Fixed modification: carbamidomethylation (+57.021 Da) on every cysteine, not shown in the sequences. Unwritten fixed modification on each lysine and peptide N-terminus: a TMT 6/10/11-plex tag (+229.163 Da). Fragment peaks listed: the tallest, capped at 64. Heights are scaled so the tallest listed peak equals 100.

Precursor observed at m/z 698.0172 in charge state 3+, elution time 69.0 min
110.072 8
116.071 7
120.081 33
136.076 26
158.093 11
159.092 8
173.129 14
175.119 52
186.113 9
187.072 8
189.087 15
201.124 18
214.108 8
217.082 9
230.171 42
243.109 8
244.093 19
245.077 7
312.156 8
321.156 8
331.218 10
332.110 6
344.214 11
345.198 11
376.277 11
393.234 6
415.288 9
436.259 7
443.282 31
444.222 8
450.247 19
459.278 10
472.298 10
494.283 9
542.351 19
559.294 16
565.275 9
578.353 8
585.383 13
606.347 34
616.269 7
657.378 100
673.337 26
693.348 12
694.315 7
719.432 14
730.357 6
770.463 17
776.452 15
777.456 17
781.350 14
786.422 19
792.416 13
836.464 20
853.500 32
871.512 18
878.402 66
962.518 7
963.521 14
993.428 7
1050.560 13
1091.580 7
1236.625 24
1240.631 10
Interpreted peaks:
m/z 175.12: y1 +R
m/z 450.25: y3 +FQ
m/z 565.28: y4 +D
m/z 694.32: y5 +E
m/z 781.35: y6 +S
m/z 878.40: y7 +P
m/z 993.43: y8 +D
m/z 344.21: b1 +N
m/z 443.28: b2 +V
m/z 542.35: b3 +V
m/z 657.38: b4 +D
m/z 770.46: b5 +I
m/z 871.51: b6 +T
m/z 158.09: y1-NH3
m/z 853.50: b6-H2O
m/z 415.29: a2
m/z 173.13: int(TV-CO)
m/z 189.09: int(SE-CO)
m/z 201.12: int(TV)
m/z 217.08: int(SE)
m/z 245.08: int(ED)
m/z 332.11: int(SED)
m/z 120.08: imm F
m/z 230.17: tag ion
Top hit: NVVDITVEDPSEDFQR
Probability correct: 99%
Competing matches: none close
Modifications: only the fixed ones | Chemical formula: C87[13C]4H143N22[15N]O33 | Mass error: -1.2 ppm | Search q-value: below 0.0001 | Measured neutral mass: 2091.030 Da | Order taken from the database: V7-E8, F14-Q15

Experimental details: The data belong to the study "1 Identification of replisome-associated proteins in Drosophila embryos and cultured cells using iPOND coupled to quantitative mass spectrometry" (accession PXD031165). The analysed material came from Drosophila melanogaster. The sample: extract: iPOND streptavidin pull-down of EdU-labelled nascent chromatin; multiplexed conditions: EdU pulse and thymidine chase replicates. Peptides were generated by digestion with trypsin. Which fragmentation method? HCD.